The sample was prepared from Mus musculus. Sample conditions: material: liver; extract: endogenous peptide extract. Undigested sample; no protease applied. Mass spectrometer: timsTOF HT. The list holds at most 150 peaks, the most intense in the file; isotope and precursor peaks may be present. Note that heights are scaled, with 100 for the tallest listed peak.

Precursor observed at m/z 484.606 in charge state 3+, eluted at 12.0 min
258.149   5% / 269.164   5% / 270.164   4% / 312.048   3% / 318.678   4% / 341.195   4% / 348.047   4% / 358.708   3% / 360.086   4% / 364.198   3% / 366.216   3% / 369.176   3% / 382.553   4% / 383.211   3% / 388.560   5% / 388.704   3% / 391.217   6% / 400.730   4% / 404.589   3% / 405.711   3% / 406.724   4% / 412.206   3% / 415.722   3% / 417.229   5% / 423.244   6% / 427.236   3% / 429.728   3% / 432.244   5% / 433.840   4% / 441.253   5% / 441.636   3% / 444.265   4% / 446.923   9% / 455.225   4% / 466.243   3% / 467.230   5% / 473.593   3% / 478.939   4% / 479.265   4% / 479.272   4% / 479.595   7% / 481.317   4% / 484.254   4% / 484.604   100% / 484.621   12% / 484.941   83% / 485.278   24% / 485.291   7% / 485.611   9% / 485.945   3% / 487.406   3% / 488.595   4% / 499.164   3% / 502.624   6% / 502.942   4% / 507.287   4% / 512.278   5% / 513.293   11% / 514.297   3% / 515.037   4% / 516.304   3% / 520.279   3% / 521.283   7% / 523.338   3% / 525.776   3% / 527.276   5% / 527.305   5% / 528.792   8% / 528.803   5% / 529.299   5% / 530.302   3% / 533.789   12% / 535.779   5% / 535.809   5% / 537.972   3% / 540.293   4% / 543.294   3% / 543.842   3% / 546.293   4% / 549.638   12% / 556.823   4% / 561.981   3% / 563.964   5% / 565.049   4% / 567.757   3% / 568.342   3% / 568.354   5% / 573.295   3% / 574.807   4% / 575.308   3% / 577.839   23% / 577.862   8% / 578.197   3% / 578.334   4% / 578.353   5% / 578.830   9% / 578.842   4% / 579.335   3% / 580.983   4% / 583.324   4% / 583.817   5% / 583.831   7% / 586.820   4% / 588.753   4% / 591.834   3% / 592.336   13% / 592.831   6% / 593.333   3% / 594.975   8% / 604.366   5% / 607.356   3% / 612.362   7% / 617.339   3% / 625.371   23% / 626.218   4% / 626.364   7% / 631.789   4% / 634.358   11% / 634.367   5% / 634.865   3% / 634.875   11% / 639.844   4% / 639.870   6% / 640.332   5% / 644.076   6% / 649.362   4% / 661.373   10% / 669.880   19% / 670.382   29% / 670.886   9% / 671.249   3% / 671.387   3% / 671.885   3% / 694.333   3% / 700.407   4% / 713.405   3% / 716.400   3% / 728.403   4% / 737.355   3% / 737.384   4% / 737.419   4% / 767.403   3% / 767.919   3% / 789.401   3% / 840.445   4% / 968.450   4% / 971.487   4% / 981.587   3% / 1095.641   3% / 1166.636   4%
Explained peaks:
y2: 269.16
b7-H2O^2: 341.20
b8-NH3^2: 405.71
y12^3: 423.24
b4: 427.24
y13^3: 446.92
b5-H2O: 466.24
b5-NH3: 467.23
precursor-NH3^3: 478.94
precursor-NH3^3 M+1: 479.27
y4: 481.32
precursor^3: 484.60
precursor^3 M+1: 484.94
precursor^3 M+2: 485.28
precursor^3 M+3: 485.61
y10^2: 513.29
b11-H2O^2: 533.79
y5: 568.34
b12-H2O^2: 583.32
b12-NH3^2: 583.82
b12^2: 592.34
b12^2 M+1: 592.83
b12^2 M+2: 593.33
y6-H2O: 607.36
y6: 625.37
y12^2: 634.36
y12^2 M+1: 634.87
b13-H2O^2: 639.87
y13-NH3^2: 661.37
y13^2: 669.88
y13^2 M+1: 670.38
y13^2 M+2: 670.89
y13^2 M+3: 671.39
y8: 840.45
b10: 971.49
b12-NH3: 1166.64
Call: [+42.0106]-AANKGKSQGSLVLH, very strong
Modifications: acetylation on the N-terminus
Formula: C62H106N20O20
Bond coverage: 8 of 13
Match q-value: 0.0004
Source protein: Ras-related protein Ral-B (Ralb, Q9JIW9)
Precursor neutral mass: 1450.796 Da
Residues the ladder does not order: N3-K4, G5-K6, S7-Q8, L11-V12, L13-H14